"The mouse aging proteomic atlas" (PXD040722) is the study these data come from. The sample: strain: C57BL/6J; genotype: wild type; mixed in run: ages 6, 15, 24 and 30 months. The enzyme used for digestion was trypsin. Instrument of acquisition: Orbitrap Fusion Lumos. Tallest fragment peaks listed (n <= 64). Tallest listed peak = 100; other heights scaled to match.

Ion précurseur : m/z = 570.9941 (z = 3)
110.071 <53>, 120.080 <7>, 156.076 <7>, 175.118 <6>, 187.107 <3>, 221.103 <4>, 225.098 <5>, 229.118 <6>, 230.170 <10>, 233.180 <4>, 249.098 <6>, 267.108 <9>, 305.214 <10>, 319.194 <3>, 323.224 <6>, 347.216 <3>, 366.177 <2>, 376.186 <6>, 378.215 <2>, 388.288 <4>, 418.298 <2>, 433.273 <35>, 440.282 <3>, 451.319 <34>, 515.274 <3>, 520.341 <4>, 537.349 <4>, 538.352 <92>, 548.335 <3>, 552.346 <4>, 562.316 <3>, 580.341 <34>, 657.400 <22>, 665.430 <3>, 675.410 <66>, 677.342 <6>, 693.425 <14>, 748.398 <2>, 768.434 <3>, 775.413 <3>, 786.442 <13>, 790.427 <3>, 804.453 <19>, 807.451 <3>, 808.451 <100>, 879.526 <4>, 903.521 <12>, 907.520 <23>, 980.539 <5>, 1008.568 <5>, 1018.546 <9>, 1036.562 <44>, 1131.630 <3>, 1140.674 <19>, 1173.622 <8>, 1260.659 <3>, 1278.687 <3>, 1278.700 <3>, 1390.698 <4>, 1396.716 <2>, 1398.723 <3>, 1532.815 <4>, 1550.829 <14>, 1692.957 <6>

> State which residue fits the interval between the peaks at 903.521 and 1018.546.
Between the peaks lies a gap of 115.025, matching aspartate (D), for which the residue mass is 115.027.

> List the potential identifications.
[TMTpro]-QFLDVEHSK[TMTpro] (confident, 99%)

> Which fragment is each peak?
- 110.071: immonium H
- 120.080: immonium F
- 225.098: int. HS
- 229.118: int. LD
- 249.098: int. EH-H2O
- 267.108: int. EH
- 305.214: whole tag
- 366.177: int. VEH
- 376.186: int. FLD
- 433.273: b(1)
- 451.319: y(1)
- 520.341: y(2)-H2O
- 538.352: y(2)
- 552.346: a(2)
- 580.341: b(2)
- 657.400: y(3)-H2O
- 665.430: a(3)
- 675.410: y(3)
- 693.425: b(3)
- 786.442: y(4)-H2O
- 804.453: y(4)
- 808.451: b(4)
- 879.526: a(5)
- 903.521: y(5)
- 907.520: b(5)
- 1008.568: a(6)
- 1018.546: y(6)
- 1036.562: b(6)
- 1131.630: y(7)
- 1173.622: b(7)
- 1260.659: b(8)
- 1278.700: y(8)

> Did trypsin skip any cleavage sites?
It has none.

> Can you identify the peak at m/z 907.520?
Assignment for m/z 907.520: b(5), i.e. the first 5 residues (QFLDV), charge 1+.